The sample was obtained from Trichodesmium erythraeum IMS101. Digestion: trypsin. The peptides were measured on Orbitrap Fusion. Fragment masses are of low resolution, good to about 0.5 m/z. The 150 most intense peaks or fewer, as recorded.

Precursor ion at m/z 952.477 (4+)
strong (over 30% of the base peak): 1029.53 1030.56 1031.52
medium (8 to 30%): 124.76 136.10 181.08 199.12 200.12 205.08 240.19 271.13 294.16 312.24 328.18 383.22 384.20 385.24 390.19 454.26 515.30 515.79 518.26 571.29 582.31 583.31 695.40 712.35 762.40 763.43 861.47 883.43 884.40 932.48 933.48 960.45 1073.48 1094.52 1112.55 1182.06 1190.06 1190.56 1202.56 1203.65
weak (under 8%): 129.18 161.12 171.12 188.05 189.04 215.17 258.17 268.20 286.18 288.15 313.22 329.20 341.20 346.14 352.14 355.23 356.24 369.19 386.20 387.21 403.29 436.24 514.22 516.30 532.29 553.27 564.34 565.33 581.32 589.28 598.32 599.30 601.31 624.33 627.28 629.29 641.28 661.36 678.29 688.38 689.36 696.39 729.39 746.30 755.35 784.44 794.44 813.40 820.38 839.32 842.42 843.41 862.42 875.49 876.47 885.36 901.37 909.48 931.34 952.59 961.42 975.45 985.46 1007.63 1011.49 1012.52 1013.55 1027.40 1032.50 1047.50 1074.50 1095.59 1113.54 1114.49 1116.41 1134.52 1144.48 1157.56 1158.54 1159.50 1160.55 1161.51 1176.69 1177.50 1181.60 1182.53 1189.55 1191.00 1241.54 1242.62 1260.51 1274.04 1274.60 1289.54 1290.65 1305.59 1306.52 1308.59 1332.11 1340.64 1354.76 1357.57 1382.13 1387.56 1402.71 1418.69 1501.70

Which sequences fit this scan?
GM(ox)FPTIAAQIVDNAPYEKVEDVLEMPGLTEEQKK (confidence 98%)

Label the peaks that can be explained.
136.10 imm. Y; 205.08 b2; 352.14 b3; 403.29 y3; 515.30 y4-NH3 or y9(2+); 661.36 y5; 762.40 y6; 763.43 y6 13C; 875.49 y7; 932.48 y8; 1012.52 y9-NH3; 1029.53 y9; 1030.56 y9 13C; 1160.55 y10; 1182.06 y20(2+); 1402.71 y12

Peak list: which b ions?
b2 and b3.

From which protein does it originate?
Photosystem II extrinsic protein U (psbU, Q10VH7), residues 78 to 111.

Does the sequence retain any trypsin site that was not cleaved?
The peptide has 2, after K18 and K33.

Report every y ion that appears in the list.
y3, y5, y6, y7, y8, y9, y10, y12 and y20.